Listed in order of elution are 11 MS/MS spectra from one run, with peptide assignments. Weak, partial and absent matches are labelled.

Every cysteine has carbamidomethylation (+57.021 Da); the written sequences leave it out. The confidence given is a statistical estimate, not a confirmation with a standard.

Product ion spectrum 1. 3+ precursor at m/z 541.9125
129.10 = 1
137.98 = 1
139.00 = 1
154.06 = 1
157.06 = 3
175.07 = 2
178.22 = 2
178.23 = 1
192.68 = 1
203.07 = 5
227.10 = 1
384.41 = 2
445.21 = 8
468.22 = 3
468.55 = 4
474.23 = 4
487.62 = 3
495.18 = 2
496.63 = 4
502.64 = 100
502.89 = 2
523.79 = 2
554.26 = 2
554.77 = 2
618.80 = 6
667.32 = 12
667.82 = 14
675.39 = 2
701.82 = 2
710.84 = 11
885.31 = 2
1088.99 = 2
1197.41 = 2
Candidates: {"SDSPESDTEREKDK picked at isotope +1": "90%"}
Modifications: none
Monoisotopic mass: 1621.7067 Da
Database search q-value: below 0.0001
Taxon: Mus musculus
Fragment matches: y5 (675.39), y9(2+) (554.26), y10(2+) (618.80), y11(2+) (667.32), y11(3+) (445.21), y12(2+) (710.84), y12(3+) (474.23), b2 (203.07), y1-18 (129.10), y12-18(2+) (701.82), a2 (175.07), y11(2+) iso1 (667.82)

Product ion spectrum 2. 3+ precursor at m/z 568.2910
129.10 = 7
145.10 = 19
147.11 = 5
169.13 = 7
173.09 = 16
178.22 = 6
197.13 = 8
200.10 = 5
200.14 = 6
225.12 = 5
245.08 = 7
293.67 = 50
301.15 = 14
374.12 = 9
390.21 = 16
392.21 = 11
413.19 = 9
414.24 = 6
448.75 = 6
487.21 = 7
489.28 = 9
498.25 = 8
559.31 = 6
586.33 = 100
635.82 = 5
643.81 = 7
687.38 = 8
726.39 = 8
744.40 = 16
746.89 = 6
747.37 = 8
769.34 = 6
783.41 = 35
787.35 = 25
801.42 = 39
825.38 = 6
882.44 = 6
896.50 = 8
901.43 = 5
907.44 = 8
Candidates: unidentified

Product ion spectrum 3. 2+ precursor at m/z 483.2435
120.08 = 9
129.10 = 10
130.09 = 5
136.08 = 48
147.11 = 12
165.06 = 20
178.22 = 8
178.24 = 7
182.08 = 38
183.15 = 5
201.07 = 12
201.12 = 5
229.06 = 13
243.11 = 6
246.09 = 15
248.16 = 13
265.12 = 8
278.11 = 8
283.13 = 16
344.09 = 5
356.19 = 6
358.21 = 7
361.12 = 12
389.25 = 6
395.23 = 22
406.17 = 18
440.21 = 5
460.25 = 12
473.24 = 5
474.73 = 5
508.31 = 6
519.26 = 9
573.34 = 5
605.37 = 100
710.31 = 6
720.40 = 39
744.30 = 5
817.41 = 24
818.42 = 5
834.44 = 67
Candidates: {"MNDPLFTK": "99%"}
Modifications: none
Monoisotopic mass: 964.4688 Da
Precursor error: +3.8 ppm
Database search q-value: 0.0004
Taxon: Mus musculus
Fragment matches: y1 (147.11), y2 (248.16), y3 (395.23), y4 (508.31), y5 (605.37), y6 (720.40), y7 (834.44), b2 (246.09), b3 (361.12), y1-18 (129.10), y1-17 (130.09), y7-17 (817.41), b2-17 (229.06), b3-17 (344.09), precursor-17(2+) (474.73), int(PLF) (358.21), int(NDPL) (440.21), immonium F (120.08)

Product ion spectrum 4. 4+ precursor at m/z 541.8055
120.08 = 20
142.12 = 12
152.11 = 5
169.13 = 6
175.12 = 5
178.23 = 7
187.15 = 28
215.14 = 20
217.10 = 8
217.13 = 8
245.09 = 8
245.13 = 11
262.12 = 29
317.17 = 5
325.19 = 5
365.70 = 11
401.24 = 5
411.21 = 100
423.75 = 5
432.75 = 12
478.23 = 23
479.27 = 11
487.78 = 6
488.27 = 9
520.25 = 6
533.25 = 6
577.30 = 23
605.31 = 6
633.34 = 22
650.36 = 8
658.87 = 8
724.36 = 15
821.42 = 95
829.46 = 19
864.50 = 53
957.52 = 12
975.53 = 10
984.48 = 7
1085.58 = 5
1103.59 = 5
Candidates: {"LTPGVHELPVQQPEQHILK picked at isotope +1": "60%", "another sequence or form": "40%"}
Fragment matches: y3(2+) (187.15), y7 (864.50), y7(2+) (432.75), y11(2+) (658.87), b2 (215.14), b12(2+) (650.36), y7-18(2+) (423.75), y8-17 (975.53), y8-18(2+) (487.78), y8-17(2+) (488.27), y9-17 (1103.59), b8-18 (829.46), int(PVQ) (325.19), int(VHEL) (479.27), int(PGVHE) (520.25), int(PEQHI) (605.31), int(PGVHEL) (633.34)

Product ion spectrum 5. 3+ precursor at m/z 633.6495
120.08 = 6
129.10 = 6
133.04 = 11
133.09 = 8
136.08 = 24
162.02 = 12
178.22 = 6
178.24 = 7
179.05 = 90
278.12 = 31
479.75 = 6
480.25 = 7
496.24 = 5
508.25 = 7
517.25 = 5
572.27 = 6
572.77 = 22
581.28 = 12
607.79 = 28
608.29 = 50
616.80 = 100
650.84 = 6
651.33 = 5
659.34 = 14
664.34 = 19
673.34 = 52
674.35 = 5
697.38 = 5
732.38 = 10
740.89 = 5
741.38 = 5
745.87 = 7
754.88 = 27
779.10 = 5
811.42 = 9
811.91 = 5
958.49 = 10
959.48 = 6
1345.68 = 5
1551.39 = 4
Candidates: {"QHLCGSHLVEALYLVC": "90%"}
Modifications: only the fixed ones
Monoisotopic mass: 1897.9179 Da
Precursor error: +4.6 ppm
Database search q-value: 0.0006
Taxon: Mus musculus
Fragment matches: y1 (179.05), y2 (278.12), b10(2+) (581.28), b11(2+) (616.80), b12 (1345.68), b12(2+) (673.34), b13(2+) (754.88), b14(2+) (811.42), b9-17(2+) (508.25), b10-18(2+) (572.27), b10-17(2+) (572.77), b11-18(2+) (607.79), b11-17(2+) (608.29), b12-18(2+) (664.34), b13-18(2+) (745.87), immonium C(cam) (133.04), immonium Y (136.08)

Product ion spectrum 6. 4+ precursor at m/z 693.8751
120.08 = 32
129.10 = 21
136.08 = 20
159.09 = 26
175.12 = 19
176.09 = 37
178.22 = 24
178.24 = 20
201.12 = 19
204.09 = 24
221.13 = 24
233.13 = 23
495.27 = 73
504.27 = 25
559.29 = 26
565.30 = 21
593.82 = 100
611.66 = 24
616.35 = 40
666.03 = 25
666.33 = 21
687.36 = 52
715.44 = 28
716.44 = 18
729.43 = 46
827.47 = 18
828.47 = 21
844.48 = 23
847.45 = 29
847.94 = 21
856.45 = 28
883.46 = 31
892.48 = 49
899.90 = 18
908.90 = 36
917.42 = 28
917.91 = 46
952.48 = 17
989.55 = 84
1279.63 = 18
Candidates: {"GLLKEWTLM[+15.9949]LHGTQSAPYIDQVVR picked at isotope +1": "90%"}
Modifications: oxidation on M9
Monoisotopic mass: 2770.4476 Da
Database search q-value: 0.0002
Taxon: Mus musculus
Fragment matches: y1 (175.12), y5 (616.35), y6 (729.43), y7 (892.48), y8 (989.55), y8(2+) (495.27), b7 (828.47), b15(2+) (856.45), y10-18(2+) (565.30), b15-18(2+) (847.45), b15-17(2+) (847.94), b16-17(2+) (883.46), immonium Y (136.08), immonium W (159.09)

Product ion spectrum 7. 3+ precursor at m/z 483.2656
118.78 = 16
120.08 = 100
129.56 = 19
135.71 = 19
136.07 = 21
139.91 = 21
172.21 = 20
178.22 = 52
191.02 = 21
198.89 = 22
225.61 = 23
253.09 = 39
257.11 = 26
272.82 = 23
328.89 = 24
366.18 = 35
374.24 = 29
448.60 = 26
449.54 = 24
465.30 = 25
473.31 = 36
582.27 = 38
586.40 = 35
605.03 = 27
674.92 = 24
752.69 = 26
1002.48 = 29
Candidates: {"DHIFSFNLVNIK picked at isotope +1": "90%"}
Modifications: none
Monoisotopic mass: 1445.7667 Da
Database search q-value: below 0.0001
Taxon: Mus musculus
Fragment matches: y3 (374.24), y4 (473.31), y5 (586.40), b2 (253.09), b3 (366.18), b5-18 (582.27), immonium F (120.08)

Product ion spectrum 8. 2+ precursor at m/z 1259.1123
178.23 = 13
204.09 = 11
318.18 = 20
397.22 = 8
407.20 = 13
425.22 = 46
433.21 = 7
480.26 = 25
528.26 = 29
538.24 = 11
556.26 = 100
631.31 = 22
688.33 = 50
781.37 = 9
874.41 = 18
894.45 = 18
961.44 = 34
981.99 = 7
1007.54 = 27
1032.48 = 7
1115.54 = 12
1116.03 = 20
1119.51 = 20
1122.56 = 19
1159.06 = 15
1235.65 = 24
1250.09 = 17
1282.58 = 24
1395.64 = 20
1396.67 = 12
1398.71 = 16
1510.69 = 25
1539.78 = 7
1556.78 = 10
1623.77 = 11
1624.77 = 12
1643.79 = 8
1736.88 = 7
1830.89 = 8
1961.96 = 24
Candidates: {"SISHMPQLIDIYSASWGPTDNGK": "99%"}
Modifications: none
Monoisotopic mass: 2516.2006 Da
Precursor error: +3.8 ppm
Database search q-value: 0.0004
Taxon: Mus musculus
Fragment matches: y3 (318.18), y4 (433.21), y6 (631.31), y7 (688.33), y8 (874.41), y9 (961.44), y10 (1032.48), y11 (1119.51), y12 (1282.58), y13 (1395.64), y14 (1510.69), y15 (1623.77), y16 (1736.88), y18 (1961.96), y20(2+) (1115.54), y21(2+) (1159.06), b4 (425.22), b5 (556.26), b7 (781.37), b8 (894.45), b9 (1007.54), b10 (1122.56), b11 (1235.65), b12 (1398.71), b14 (1556.78), b4-18 (407.20), b5-18 (538.24), b14-17 (1539.78), a4 (397.22), a5 (528.26), y20(2+) iso1 (1116.03), y15 iso1 (1624.77)

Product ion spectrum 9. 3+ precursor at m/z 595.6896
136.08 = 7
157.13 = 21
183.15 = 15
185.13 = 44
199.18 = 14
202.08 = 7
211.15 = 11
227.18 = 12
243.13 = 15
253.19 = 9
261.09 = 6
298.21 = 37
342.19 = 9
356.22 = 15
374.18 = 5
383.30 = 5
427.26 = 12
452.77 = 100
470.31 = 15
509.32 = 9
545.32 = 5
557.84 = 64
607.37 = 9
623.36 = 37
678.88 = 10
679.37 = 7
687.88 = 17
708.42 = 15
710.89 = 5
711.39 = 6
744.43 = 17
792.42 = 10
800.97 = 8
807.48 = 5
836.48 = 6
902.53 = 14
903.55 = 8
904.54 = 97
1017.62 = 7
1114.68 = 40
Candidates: {"IALLEMPLPVTHPVVR": "99%"}
Modifications: none
Monoisotopic mass: 1784.0382 Da
Precursor error: +4.9 ppm
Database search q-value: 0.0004
Taxon: Bos taurus
Fragment matches: y4 (470.31), y5 (607.37), y6 (708.42), y7 (807.48), y8 (904.54), y8(2+) (452.77), y9 (1017.62), y9(2+) (509.32), y10 (1114.68), y10(2+) (557.84), y11(2+) (623.36), y12(2+) (687.88), y13(2+) (744.43), y14(2+) (800.97), y15(2+) (836.48), b2 (185.13), b3 (298.21), y12-18(2+) (678.88), y12-17(2+) (679.37), a2 (157.13), int(PL-28) (183.15), int(LL-28) (199.18), int(PL) (211.15), int(LL) (227.18), int(LE) (243.13), int(EM) (261.09), int(MPL) (342.19), int(LLE) (356.22), int(LEM) (374.18), int(ALLE) (427.26)

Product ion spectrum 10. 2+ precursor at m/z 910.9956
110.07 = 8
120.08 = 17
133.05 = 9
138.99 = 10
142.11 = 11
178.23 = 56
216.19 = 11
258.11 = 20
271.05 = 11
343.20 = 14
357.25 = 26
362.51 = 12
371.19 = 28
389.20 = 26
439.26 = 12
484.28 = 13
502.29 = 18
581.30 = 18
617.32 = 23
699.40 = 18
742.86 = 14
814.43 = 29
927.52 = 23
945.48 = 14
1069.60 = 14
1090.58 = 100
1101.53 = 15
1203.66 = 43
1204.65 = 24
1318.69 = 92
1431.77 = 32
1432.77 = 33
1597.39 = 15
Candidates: {"TSSLLDIYLDGLGDPIK picked at isotope +1": "99%"}
Modifications: none
Monoisotopic mass: 1818.9615 Da
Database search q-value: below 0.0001
Fragment matches: y3 (357.25), y7 (699.40), y8 (814.43), y9 (927.52), y10 (1090.58), y11 (1203.66), y12 (1318.69), y13 (1431.77), b4 (389.20), b5 (502.29), b6 (617.32), b3-18 (258.11), b4-18 (371.19), b5-18 (484.28), y13 iso1 (1432.77)

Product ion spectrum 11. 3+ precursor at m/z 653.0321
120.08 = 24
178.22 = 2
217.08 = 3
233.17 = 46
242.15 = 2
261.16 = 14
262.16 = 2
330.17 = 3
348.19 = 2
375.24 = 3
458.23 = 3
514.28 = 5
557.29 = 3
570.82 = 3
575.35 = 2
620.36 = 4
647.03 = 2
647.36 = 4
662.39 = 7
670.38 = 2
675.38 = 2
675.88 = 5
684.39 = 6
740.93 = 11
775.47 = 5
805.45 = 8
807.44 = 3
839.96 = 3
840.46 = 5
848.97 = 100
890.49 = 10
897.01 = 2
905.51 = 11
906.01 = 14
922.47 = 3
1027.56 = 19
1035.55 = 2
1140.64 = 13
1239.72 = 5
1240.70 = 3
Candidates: {"FLSELQVLHDISSLLSR": "99%"}
Modifications: none
Monoisotopic mass: 1956.0680 Da
Precursor error: +3.3 ppm
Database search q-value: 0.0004
Taxon: Mus musculus
Fragment matches: y3 (375.24), y5 (575.35), y6 (662.39), y7 (775.47), y8 (890.49), y9 (1027.56), y9(2+) (514.28), y10 (1140.64), y10(2+) (570.82), y11 (1239.72), y11(2+) (620.36), y12(2+) (684.39), y13(2+) (740.93), y14(2+) (805.45), y15(2+) (848.97), y16(2+) (905.51), b2 (261.16), b3 (348.19), y12-18(2+) (675.38), y15-17(2+) (840.46), b15-17(2+) (839.96), a2 (233.17), precursor-18(3+) (647.03), precursor-17(3+) (647.36), int(SE) (217.08), int(LQ) (242.15), int(LSE) (330.17), int(SELQ) (458.23), immonium F (120.08), y16(2+) iso1 (906.01)

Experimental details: Sample organism: Mus musculus. Recorded for this sample: strain: MIN6; material: small extracellular vesicles from beta cells. Digestion: trypsin. Instrument: Orbitrap Fusion Lumos, HCD.